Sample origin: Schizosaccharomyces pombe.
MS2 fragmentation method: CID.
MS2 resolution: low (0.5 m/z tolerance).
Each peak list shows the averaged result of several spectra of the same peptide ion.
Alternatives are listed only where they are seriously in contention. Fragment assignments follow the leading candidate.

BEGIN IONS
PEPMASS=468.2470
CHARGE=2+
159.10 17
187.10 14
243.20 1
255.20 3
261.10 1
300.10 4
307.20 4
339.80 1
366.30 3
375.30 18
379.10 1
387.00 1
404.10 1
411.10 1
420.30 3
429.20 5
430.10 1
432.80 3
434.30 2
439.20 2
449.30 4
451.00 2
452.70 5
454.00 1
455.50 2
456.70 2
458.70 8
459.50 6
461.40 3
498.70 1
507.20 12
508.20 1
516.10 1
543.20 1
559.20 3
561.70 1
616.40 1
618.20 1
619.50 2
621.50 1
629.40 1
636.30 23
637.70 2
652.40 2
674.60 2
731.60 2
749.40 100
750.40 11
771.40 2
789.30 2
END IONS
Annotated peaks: 159.10 [a2], 187.10 [b2], 300.10 [b3], 307.20 [y2], 375.30 [y6++], 420.30 [y3], 429.20 [b4], 430.10 [b4 isotope], 507.20 [y4], 508.20 [y4 isotope], 636.30 [y5], 749.40 [y6], 750.40 [y6 isotope], 771.40 [b7-H2O], 789.30 [b7]
Sequence: SVLESLC[Carbamidomethyl]K (secure, 99%)
Elemental formula: C39H70N10O14S; Theoretical neutral mass: 934.4794 Da; Intensity explained: 74%; Backbone bonds with an ion: 6 of 7; Source protein: Heat shock protein 70 homolog lhs1 (SPAC1F5.06, Q10061); Organism: Schizosaccharomyces pombe